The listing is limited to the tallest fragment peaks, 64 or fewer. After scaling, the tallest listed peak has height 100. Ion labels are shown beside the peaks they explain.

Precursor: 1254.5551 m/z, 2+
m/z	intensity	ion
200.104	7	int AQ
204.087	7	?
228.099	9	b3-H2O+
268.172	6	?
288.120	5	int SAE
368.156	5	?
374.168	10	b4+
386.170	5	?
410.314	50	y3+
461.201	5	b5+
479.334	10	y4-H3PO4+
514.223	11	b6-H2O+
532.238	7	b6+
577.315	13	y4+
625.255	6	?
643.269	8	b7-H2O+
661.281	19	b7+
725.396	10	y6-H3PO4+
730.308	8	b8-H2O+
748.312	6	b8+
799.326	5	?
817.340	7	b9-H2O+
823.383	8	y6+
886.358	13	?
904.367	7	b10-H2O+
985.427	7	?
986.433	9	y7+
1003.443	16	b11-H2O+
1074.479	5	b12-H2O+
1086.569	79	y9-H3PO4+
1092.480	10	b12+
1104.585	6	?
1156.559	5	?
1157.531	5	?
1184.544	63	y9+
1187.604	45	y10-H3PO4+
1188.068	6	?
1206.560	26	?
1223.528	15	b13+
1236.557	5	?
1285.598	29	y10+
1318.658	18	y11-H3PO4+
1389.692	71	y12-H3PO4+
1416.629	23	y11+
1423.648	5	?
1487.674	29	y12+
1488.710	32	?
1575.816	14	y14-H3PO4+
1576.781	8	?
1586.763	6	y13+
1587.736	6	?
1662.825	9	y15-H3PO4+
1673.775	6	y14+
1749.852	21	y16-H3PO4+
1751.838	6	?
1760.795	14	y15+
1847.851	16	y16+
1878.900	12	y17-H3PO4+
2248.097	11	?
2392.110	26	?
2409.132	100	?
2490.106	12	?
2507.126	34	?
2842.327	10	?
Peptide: SSAQSAESSSVAMTPTYMDS[+79.9663]PR[+6.0201]K[+4.0251] [high, 99%]
Molecular formula: C92[13C]6H157[2H]4N28O42PS2
Theoretical neutral mass: 2507.0955 Da
Explained intensity: 66%
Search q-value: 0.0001
Taxon: Homo sapiens
Observed mass: 2507.096 Da
Residues the ladder does not order: S1-Q4, P15-T16, M18-D19, P21-K23

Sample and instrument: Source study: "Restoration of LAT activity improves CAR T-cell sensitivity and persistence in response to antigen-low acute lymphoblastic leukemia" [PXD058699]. Origin (species): Homo sapiens. Digested with trypsin. Acquisition was done on Q Exactive HF-X. Fragments with a clear isotope pattern were recalculated as singly charged ions.